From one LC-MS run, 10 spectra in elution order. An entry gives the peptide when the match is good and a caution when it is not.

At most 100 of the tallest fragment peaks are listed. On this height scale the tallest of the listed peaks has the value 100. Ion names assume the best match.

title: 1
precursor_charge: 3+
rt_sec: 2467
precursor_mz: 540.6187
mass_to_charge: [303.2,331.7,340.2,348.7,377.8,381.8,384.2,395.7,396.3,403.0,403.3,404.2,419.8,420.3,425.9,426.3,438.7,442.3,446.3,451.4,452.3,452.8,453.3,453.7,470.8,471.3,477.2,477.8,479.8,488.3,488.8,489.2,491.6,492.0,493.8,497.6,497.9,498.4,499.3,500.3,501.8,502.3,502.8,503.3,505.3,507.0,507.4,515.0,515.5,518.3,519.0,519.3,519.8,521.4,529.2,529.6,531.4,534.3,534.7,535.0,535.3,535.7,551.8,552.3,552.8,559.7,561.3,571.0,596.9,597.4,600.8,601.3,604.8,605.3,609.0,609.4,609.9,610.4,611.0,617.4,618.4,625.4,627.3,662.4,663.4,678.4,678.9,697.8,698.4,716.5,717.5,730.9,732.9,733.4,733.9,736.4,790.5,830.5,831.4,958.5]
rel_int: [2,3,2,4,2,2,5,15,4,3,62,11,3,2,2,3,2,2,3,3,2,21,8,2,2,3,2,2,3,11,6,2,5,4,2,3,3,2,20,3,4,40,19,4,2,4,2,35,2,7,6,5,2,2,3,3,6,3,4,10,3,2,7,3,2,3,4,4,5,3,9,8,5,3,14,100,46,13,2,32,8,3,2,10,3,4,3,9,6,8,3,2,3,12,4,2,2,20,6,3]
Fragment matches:
  403.3 y3
  518.3 y4
  617.4 y5
  716.5 y6
  830.5 y7
  958.5 y8
  499.3 b2
  662.4 b3
  790.5 b4
  395.7 b4++
  452.8 b5++
  502.3 b6++
  609.4 b8++
  535.0 parent-H2O+++
  404.2 y3 M+1
  618.4 y5 M+1
  663.4 b3 M+1
  717.5 y6 M+1
  831.4 y7 M+1
ID: [+304.2071]-GHYQNVVDVRE, firm
Theoretical neutral mass: 1618.8388 Da | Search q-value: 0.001 | Order taken from the database: G1-H2, V9-E11

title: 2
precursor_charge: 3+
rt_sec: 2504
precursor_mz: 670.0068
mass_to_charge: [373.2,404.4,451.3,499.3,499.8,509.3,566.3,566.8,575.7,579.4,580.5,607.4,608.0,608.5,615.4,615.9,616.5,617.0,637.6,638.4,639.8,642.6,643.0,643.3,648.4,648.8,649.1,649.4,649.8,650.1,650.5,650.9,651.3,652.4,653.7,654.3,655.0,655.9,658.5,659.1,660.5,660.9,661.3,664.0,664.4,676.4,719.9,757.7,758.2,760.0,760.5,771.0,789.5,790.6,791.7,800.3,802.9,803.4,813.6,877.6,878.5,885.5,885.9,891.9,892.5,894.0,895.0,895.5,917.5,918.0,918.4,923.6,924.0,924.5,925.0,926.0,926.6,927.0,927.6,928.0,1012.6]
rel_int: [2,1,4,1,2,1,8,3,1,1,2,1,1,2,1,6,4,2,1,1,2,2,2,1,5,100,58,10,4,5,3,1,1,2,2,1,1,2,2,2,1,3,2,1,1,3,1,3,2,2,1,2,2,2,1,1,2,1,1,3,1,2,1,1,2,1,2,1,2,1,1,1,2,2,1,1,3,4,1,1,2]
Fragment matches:
  616.5 y5
  566.3 y10++
  877.6 b6
  878.5 b6 M+1
ID: [+304.2071]-VGGPM[+15.9949]DASVEEEGVRR, speculative

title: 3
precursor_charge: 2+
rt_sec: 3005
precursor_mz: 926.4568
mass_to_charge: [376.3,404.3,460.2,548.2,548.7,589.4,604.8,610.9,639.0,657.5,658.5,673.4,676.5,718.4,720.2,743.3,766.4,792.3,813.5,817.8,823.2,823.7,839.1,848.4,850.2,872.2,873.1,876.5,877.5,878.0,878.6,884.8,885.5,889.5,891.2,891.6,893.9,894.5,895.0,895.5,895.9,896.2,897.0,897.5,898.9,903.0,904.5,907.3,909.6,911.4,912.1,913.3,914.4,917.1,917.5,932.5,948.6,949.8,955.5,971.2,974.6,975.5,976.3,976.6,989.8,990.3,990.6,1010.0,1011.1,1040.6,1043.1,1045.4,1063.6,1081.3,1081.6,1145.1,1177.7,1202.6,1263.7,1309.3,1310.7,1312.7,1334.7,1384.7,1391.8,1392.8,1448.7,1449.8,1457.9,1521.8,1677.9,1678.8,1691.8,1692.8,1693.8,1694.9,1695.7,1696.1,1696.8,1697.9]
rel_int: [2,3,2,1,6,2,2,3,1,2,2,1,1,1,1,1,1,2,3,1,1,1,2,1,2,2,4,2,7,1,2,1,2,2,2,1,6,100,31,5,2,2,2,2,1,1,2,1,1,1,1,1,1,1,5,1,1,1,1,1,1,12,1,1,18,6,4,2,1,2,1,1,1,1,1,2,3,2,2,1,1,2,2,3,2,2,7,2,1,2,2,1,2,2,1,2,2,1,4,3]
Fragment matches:
  904.5 y8
  975.5 y9
  1334.7 y12
  1391.8 y13
  1448.7 y14
  404.3 b1
  877.5 b6
  1263.7 b10
  917.5 parent-H2O++
  1449.8 y14 M+1
ID: [+304.2071]-VGGPM[+15.9949]DASVEEEGVR, good
Theoretical neutral mass: 1850.9005 Da | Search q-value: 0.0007 | Order taken from the database: P4-D6, S8-E10, E11-R15

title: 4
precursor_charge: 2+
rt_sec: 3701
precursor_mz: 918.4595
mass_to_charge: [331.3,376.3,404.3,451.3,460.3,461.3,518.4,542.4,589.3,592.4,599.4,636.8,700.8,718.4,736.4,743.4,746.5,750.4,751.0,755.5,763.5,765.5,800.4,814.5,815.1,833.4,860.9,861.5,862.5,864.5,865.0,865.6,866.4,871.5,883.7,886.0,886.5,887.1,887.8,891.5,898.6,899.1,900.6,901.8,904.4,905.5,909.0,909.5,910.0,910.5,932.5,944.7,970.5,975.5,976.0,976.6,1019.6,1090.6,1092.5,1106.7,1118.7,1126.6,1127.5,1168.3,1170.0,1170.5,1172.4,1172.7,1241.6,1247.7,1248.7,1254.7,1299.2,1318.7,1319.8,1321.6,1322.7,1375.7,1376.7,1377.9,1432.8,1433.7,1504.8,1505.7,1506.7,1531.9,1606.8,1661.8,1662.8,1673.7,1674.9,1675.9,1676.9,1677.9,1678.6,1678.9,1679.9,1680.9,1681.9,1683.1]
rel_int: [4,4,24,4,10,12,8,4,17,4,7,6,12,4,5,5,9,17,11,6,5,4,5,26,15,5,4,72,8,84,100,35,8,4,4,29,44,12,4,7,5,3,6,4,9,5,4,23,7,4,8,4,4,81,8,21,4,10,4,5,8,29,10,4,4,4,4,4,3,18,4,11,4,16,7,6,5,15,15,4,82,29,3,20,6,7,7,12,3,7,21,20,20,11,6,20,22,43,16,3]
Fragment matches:
  331.3 y3
  460.3 y4
  589.3 y5
  904.4 y8
  975.5 y9
  1090.6 y10
  1318.7 y12
  1375.7 y13
  1432.8 y14
  404.3 b1
  461.3 b2
  518.4 b3
  746.5 b5
  861.5 b6
  932.5 b7
  1019.6 b8
  1118.7 b9
  1247.7 b10
  1376.7 b11
  1505.7 b12
  1661.8 b14
  800.4 y7-NH3
  886.5 y8-H2O
  376.3 a1
  833.4 a6
  909.5 parent-H2O++
  862.5 b6 M+1
  905.5 y8 M+1
  1248.7 b10 M+1
  1319.8 y12 M+1
  1377.9 b11 M+1
  1433.7 y14 M+1
  1506.7 b12 M+1
  1662.8 b14 M+1
ID: [+304.2071]-VGGPMDASVEEEGVR, firm
Theoretical neutral mass: 1834.9056 Da | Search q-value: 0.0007 | Order taken from the database: P4-M5, G13-V14

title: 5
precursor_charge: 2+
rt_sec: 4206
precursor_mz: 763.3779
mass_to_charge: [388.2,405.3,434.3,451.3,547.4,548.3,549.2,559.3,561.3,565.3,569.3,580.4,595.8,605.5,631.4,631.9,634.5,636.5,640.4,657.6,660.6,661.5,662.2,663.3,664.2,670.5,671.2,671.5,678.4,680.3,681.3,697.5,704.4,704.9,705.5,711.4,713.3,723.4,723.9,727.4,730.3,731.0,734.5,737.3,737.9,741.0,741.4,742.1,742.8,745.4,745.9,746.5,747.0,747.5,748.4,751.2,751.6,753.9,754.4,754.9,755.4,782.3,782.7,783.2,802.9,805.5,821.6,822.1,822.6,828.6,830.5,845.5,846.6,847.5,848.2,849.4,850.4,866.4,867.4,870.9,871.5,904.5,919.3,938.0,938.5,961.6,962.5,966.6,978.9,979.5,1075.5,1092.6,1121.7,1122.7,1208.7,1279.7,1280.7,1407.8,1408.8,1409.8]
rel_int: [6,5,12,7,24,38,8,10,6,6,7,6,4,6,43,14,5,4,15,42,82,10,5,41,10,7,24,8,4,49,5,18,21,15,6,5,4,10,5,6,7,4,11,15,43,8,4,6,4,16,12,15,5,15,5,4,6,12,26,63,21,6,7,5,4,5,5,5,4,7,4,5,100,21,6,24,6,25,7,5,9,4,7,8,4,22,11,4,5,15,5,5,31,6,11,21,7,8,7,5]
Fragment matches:
  405.3 y4
  565.3 y5
  680.3 y6
  866.4 y8
  979.5 y9
  1092.6 y10
  434.3 b1
  547.4 b2
  660.6 b3
  846.6 b5
  961.6 b6
  1121.7 b7
  1208.7 b8
  1279.7 b9
  388.2 y4-NH3
  662.2 y6-H2O
  663.3 y6-NH3
  849.4 y8-NH3
  1075.5 y10-NH3
  828.6 b5-H2O
  754.4 parent-H2O++
  661.5 b3 M+1
  664.2 y6-NH3 M+1
  681.3 y6 M+1
  847.5 b5 M+1
  850.4 y8-NH3 M+1
  867.4 y8 M+1
  1122.7 b7 M+1
  1280.7 b9 M+1
ID: [+304.2071]-EILSVDC[+57.0215]SANN, firm
Theoretical neutral mass: 1524.7415 Da | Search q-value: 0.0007 | Order taken from the database: S4-V5

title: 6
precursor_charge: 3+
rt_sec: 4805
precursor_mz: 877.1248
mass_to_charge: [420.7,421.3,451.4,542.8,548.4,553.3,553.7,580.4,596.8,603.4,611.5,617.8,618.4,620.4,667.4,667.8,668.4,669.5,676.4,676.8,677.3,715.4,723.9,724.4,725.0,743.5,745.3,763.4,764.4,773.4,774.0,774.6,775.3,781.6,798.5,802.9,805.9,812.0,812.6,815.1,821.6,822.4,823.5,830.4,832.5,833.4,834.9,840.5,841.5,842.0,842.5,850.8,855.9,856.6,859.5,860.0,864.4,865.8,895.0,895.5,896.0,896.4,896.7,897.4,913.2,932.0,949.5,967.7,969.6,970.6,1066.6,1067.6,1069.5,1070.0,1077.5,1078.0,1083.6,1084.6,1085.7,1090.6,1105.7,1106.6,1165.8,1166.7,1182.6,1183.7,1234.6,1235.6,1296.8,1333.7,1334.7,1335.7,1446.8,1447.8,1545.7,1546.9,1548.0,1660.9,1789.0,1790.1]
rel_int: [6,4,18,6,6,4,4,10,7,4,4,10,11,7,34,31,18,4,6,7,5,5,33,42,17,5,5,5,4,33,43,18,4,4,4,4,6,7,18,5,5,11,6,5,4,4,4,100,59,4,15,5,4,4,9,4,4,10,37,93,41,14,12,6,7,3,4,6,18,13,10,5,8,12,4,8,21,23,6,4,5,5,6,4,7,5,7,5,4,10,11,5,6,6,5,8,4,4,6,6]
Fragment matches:
  451.4 y1
  580.4 y2
  743.5 y3
  840.5 y4
  969.6 y5
  1083.6 y6
  1182.6 y7
  812.0 y11++
  548.4 b2
  763.4 b5
  949.5 b7
  553.3 b9++
  1234.6 b10
  617.8 b10++
  1333.7 b11
  667.4 b11++
  1446.8 b12
  723.9 b12++
  773.4 b13++
  830.4 b14++
  1789.0 b15
  895.0 b15++
  822.4 y4-H2O
  1066.6 y6-NH3
  896.0 y13-H2O++
  841.5 y4 M+1
  970.6 y5 M+1
  1067.6 y6-NH3 M+1
  1183.7 y7 M+1
  1235.6 b10 M+1
  1447.8 b12 M+1
  1790.1 b15 M+1
ID: [+304.2071]-NETGGGEGVEVLVNEPYEK[+304.2071] picked at isotope +1, tentative / [+304.2071]-NETGGGEGVEVLVN[+0.9840]EPYEK[+304.2071], tentative
Deamidation and a 13C precursor both add about 1 Da.

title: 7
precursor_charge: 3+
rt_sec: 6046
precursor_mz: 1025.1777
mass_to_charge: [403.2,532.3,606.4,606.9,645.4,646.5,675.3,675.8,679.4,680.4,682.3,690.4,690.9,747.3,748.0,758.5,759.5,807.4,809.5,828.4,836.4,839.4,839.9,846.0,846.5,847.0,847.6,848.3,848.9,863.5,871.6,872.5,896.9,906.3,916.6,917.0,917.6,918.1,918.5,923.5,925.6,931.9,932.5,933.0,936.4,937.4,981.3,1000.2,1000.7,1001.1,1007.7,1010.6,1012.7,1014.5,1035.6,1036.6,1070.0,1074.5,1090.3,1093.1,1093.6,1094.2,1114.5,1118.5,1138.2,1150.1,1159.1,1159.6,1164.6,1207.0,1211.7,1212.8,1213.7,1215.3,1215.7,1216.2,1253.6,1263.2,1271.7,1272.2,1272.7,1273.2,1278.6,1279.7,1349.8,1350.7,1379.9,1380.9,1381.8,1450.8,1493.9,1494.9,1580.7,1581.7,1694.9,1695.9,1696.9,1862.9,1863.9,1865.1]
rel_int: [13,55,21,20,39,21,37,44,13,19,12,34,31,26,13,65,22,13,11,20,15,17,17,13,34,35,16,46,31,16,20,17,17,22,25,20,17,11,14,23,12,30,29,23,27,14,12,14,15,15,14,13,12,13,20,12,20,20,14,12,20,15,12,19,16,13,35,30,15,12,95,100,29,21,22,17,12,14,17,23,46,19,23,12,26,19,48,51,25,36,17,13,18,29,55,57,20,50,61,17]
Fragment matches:
  403.2 y3
  532.3 y4
  645.4 y5
  758.5 y6
  871.6 y7
  1211.7 y11
  1379.9 y13
  690.4 y13++
  1493.9 y14
  747.3 y14++
  679.4 b3
  807.4 b5
  936.4 b6
  1035.6 b7
  1164.6 b8
  1278.6 b9
  1349.8 b10
  675.3 b10++
  1580.7 b12
  1694.9 b13
  848.3 b13++
  1862.9 b15
  931.9 b15++
  1215.3 b21++
  1271.7 b22++
  1000.2 b17-H2O++
  1093.1 b19-H2O++
  646.5 y5 M+1
  759.5 y6 M+1
  937.4 b6 M+1
  1036.6 b7 M+1
  1279.7 b9 M+1
  1350.7 b10 M+1
  1380.9 y13 M+1
  1494.9 y14 M+1
  1695.9 b13 M+1
  1863.9 b15 M+1
ID: [+304.2071]-DC[+57.0215]VGAEVENAC[+57.0215]ANPAPGSVILLEN[+0.9840]LR, good
Theoretical neutral mass: 3072.5181 Da | Order taken from the database: D1-V3, G4-A5, C11-A12, P14-A15, P16-V19, N24-R26

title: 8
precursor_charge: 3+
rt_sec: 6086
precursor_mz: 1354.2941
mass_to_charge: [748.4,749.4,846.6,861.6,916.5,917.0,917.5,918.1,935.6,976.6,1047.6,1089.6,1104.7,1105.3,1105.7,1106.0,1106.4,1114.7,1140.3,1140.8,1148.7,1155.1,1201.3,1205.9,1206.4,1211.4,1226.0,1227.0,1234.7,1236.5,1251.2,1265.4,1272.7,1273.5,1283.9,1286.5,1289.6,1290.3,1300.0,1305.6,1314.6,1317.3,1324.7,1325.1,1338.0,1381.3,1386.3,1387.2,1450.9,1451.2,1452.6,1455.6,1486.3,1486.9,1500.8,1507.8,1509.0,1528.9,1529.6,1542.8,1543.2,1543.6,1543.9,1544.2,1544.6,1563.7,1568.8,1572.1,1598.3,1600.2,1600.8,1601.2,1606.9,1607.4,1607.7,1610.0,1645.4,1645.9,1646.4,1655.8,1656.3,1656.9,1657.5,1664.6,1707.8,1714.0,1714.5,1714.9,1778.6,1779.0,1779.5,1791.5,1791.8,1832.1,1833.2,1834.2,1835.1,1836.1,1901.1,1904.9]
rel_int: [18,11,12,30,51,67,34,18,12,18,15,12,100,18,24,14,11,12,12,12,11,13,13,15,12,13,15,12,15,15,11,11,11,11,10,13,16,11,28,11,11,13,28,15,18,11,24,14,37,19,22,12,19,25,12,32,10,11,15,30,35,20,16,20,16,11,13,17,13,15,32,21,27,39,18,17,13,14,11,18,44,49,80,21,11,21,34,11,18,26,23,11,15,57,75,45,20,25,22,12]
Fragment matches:
  1089.6 y9
  1289.6 y11
  1140.3 y17++
  1226.0 y19++
  1507.8 y24++
  1600.8 y25++
  1657.5 y26++
  1707.8 y27++
  748.4 b4
  1047.6 b6
  1148.7 b7
  1451.2 b20++
  1486.9 b21++
  1543.2 b22++
  1607.4 b23++
  1714.5 b25++
  1779.0 b26++
  1901.1 b28++
  1104.7 b17-H2O++
  861.6 b5 or y12++
  749.4 b4 M+1
ID: [+304.2071]-DNLTLWTSDMQ[+0.9840]GDGEEQNK[+304.2071]EALQDVEDENQ, tentative / [+304.2071]-DNLTLWTSDMQGDGEEQ[+0.9840]NK[+304.2071]EALQDVEDENQ, speculative / [+304.2071]-DNLTLWTSDMQGDGEEQN[+0.9840]K[+304.2071]EALQDVEDENQ, speculative
These differ only in where the modification sits.

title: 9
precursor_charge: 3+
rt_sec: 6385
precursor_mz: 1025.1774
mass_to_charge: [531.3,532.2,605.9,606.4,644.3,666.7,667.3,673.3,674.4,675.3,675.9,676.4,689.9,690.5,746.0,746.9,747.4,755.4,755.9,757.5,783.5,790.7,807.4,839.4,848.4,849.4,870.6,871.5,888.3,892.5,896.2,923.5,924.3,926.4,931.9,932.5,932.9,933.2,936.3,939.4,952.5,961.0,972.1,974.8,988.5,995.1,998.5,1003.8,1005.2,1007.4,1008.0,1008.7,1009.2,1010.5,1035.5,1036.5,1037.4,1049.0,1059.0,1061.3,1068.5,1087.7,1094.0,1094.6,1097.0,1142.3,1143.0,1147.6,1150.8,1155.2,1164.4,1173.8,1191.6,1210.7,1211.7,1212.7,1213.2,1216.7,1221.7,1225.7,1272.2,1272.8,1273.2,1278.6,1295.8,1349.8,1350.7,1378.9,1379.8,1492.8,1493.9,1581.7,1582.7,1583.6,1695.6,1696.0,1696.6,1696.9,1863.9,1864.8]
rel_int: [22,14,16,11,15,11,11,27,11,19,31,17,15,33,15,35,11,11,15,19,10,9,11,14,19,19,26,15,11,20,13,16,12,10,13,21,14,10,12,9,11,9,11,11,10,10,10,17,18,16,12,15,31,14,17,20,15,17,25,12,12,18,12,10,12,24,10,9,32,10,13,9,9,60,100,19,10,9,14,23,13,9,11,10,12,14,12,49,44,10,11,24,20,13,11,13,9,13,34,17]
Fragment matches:
  531.3 y4
  644.3 y5
  757.5 y6
  870.6 y7
  1210.7 y11
  605.9 y11++
  1378.9 y13
  689.9 y13++
  1493.9 y14
  747.4 y14++
  807.4 b5
  1035.5 b7
  1278.6 b9
  848.4 b13++
  1863.9 b15
  932.5 b15++
  1009.2 b17++
  1272.2 b22++
  839.4 b13-H2O++
  871.5 y7 M+1
  1379.8 y13 M+1
  1864.8 b15 M+1
ID: [+304.2071]-DC[+57.0215]VGAEVENAC[+57.0215]AN[+0.9840]PAPGSVILLENLR, good
Theoretical neutral mass: 3072.5181 Da | Order taken from the database: D1-A5, E6-V7, E8-N9, A10-A12, P14-A15, P16-G17, S18-V19, E23-R26

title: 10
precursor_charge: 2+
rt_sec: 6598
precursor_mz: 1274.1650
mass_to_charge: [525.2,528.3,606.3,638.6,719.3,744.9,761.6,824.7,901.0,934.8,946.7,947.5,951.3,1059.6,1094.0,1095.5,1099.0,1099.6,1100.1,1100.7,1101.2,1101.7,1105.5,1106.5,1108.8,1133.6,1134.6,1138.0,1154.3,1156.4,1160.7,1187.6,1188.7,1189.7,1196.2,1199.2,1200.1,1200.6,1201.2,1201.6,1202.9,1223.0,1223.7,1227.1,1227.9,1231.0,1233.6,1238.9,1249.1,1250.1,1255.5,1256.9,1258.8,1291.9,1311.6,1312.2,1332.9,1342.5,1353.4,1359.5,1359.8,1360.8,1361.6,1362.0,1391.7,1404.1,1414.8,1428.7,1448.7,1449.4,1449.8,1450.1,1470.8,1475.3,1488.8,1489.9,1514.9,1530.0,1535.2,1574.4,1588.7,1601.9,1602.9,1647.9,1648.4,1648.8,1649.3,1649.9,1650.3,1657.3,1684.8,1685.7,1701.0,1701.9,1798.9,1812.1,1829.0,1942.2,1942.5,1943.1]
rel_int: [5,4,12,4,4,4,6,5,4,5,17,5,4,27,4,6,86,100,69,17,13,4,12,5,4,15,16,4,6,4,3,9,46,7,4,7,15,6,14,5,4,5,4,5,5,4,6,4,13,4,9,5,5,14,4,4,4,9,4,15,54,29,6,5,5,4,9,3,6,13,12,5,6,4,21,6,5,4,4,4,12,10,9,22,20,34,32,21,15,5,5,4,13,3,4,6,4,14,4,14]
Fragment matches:
  1133.6 y9
  1359.8 y11
  1488.8 y12
  744.9 y12++
  1601.9 y13
  1701.0 y14
  1829.0 y15
  1942.2 y16
  606.3 b3
  719.3 b4
  946.7 b6
  1059.6 b7
  1188.7 b8
  1414.8 b10
  1470.8 y12-H2O
  1160.7 a8
  947.5 b6 M+1
  1189.7 b8 M+1
  1360.8 y11 M+1
  1489.9 y12 M+1
  1602.9 y13 M+1
  1701.9 y14 M+1
ID: [+304.2071]-N[+0.9840]ADLQVLEPEPELVYEDLR, tentative

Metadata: Source species: Macaca mulatta. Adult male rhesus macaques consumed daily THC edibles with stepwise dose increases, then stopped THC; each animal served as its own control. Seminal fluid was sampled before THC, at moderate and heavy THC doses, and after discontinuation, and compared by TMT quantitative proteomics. Conditions of this sample: run type: fraction series; material: seminal fluid; mixed conditions: pre-THC, moderate THC, heavy THC and post-discontinuation samples plus pooled reference. The digesting enzyme was trypsin. Acquisition was done on Orbitrap Fusion. Low-resolution MS/MS; allow 0.5 m/z on fragment masses.